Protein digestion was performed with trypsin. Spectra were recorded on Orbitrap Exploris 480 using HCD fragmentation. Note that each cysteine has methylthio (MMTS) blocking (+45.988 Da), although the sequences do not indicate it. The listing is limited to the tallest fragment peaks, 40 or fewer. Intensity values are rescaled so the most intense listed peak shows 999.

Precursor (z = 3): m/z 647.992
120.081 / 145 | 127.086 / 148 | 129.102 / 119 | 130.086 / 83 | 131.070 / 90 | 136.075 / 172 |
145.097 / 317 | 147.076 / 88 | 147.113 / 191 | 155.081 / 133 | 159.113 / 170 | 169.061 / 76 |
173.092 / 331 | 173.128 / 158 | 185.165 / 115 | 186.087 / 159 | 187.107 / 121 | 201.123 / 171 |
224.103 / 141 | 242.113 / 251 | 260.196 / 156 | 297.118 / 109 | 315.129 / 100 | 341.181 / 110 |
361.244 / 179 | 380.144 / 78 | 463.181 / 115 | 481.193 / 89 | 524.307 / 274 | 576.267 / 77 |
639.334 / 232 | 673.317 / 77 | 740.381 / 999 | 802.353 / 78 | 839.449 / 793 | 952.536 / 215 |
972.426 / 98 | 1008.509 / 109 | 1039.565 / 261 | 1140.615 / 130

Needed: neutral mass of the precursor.
Computed: 1940.954 Da. Method: (m/z − 1.00728) × 3.

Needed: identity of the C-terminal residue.
K, that is, lysine.

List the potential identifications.
1) ATSVEGQETSLVTDYTLK, probability 99%

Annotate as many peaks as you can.
y1 147.113 | y2 260.196 | y3 361.244 | y4 524.307 | y5 639.334 | y6 740.381 | y7 839.449 | y8 952.536 | y9 1039.565 | y10 1140.615 | b2 173.092 | b7 673.317 | b8 802.353 | y1-H2O 129.102 | y1-NH3 130.086 | b2-H2O 155.081 | b3-H2O 242.113 | b4-H2O 341.181 | b10-H2O 972.426 | a2 145.097 | internal SV-CO 159.113 | internal SL-CO 173.128 | internal GQ 186.087 | internal SV 187.107 | internal SL 201.123 | internal EGQ-H2O 297.118 | internal EGQ 315.129 | internal TDY 380.144 | internal TDYT 481.193 | Y immonium 136.075

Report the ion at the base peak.
That's y6 at m/z 740.381, in other words the last 6 residues (TDYTLK), charge 1+.

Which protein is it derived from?
ABC transporter domain-containing protein (AXG93_2121s1060, A0A176WCN8), residues 296 to 313.

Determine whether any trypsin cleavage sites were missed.
There are none.